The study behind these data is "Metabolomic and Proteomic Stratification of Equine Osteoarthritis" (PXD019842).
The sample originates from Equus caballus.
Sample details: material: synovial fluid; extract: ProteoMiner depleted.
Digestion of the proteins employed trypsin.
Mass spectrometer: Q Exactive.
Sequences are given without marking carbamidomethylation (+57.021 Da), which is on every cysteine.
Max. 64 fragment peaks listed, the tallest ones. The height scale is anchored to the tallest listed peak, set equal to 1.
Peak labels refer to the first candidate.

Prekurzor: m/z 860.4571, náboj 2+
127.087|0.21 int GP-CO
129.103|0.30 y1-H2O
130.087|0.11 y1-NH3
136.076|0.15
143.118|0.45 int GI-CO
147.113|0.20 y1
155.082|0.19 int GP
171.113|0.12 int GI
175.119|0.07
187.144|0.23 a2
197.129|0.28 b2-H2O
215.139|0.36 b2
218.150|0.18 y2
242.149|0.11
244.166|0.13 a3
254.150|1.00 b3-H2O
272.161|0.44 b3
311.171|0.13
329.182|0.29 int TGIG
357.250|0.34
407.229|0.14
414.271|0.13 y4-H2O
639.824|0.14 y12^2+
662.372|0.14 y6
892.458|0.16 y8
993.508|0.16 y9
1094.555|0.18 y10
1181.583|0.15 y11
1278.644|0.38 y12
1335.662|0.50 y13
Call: ITGIGPSTTTETETIAK
How sure: 99%
PTMs: none | Monoisotopic mass: 1718.8938 Da | Error: +3.4 ppm | Matched intensity: 87% | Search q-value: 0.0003 | Measured neutral mass: 1718.900 Da | Termini: one end was not made by the enzyme | Order not shown by the fragments: I1-T2, T10-E11, T12-I15